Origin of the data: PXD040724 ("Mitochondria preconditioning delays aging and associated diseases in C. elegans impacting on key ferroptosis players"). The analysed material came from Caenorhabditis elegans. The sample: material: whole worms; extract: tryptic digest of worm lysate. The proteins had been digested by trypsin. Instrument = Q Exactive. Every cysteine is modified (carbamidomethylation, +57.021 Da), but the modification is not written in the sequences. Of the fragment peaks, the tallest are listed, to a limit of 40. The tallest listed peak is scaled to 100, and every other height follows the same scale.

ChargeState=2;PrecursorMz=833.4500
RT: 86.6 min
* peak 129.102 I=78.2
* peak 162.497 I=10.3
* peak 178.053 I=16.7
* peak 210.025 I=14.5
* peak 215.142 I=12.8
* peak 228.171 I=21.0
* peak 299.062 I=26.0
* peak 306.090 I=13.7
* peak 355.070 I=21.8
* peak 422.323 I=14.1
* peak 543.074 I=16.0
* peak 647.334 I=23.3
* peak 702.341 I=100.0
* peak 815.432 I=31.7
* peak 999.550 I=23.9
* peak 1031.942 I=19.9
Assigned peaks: y6 = 702.341, y7 +L = 815.432, y9 +AL = 999.550, b2 +VK = 228.171, y1-H2O = 129.102
Peptide candidates: {"VKEYFALLPSDQQK": "90%"}
Calculated mass: 1664.8774 Da
Precursor mass error: +4.8 ppm
Intensity explained: 57%
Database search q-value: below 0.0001
Protein: Nematode polyprotein allergen related, post-translationnally cleaved, the diverse 14.5 kDa cleavage products bind lipids and retinol (164.6 kD) (Npa-1) (npa-1, G5EF32)
Residues: 433-446
Taxon: Caenorhabditis elegans
Measured neutral mass: 1664.885 Da